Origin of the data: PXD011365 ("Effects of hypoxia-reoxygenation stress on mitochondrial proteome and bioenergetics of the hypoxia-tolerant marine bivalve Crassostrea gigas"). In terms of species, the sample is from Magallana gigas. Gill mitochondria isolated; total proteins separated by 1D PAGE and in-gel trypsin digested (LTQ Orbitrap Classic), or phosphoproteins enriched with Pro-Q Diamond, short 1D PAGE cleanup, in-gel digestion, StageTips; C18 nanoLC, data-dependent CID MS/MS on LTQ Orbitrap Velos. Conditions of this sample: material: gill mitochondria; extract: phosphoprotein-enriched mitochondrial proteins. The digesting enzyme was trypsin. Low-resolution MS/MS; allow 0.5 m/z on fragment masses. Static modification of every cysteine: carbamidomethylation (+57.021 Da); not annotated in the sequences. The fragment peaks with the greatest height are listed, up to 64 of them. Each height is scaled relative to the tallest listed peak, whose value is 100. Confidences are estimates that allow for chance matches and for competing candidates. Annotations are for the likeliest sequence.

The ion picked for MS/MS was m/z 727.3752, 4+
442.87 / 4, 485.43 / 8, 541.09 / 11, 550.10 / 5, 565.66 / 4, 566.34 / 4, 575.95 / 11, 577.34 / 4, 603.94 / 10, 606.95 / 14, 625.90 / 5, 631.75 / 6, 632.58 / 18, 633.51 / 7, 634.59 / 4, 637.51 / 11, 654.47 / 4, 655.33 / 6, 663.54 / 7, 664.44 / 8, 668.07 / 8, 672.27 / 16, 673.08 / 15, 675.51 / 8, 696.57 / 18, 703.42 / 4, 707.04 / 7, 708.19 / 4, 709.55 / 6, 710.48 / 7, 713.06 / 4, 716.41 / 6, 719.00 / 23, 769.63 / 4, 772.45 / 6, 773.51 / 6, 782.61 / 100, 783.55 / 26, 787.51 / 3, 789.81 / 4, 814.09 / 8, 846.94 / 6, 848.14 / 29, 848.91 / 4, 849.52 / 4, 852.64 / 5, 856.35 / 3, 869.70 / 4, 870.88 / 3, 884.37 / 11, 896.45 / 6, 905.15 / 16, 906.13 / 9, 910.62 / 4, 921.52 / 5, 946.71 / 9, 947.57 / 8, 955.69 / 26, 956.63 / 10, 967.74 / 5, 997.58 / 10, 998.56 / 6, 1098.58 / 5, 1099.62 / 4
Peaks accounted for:
  575.95 y12++
  603.94 y19+++
  606.95 b11++
  632.58 y13++
  637.51 y20+++ or b6-H2O
  655.33 b6
  668.07 y14++
  672.27 b12++
  675.51 y7
  696.57 y15++
  772.45 y8
  782.61 y17++
  848.14 y18++
  884.37 b8
  905.15 y19++
  946.71 y20-H2O++
  955.69 y20++
  997.58 b9
  998.56 b9 13C
  1098.58 b10
  1099.62 b10 13C
Likeliest peptide: KELGLNNDITNMN(+0.98)GGAIALGHPLAASGTR
P(correct): 0.90
Modified residues: deamidation on N13
Share of listed intensity explained: 55%
Bonds covered: 12 of 28
Precursor neutral mass: 2905.472 Da
Residues the ladder does not order: K1-N6, N7-D8, N13-G14, A18-H21, L23-R29